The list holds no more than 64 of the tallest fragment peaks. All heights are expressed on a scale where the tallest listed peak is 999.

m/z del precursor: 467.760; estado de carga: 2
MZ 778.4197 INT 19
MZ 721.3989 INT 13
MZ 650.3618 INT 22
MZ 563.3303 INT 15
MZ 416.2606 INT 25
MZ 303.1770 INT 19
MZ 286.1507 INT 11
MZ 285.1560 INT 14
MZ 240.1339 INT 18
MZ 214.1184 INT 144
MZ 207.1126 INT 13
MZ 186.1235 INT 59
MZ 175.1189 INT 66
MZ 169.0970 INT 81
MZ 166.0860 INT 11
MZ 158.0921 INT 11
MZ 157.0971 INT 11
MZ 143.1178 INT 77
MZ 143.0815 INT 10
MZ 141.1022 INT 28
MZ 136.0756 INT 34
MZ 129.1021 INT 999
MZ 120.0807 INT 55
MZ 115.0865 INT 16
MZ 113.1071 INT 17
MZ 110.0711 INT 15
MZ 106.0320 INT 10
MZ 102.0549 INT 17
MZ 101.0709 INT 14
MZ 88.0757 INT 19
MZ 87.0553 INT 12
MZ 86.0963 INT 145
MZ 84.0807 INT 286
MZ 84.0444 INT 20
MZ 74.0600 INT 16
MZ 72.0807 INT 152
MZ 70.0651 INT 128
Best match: [Carbamidomethyl]-VGASFLQR (85%); or something unlisted (15%)
Formula: C41H67N13O12; Calculated mass: 933.5032 Da; Bonds covered: 7 of 7; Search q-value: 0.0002; Stretches of unproven order: none
Peak identities: [(72.0807, "imm. V"), (84.0444, "imm. Q-NH3"), (86.0963, "imm. L/I"), (101.0709, "imm. Q"), (120.0807, "imm. F"), (129.1021, "a1"), (157.0971, "b1"), (158.0921, "y1-NH3"), (175.1189, "y1"), (186.1235, "a2"), (214.1184, "b2"), (285.1560, "b3"), (286.1507, "y2-NH3"), (303.1770, "y2"), (416.2606, "y3"), (563.3303, "y4"), (650.3618, "y5"), (721.3989, "y6"), (778.4197, "y7")]

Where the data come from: Protein digestion was performed with trypsin. How were the ions fragmented? By HCD.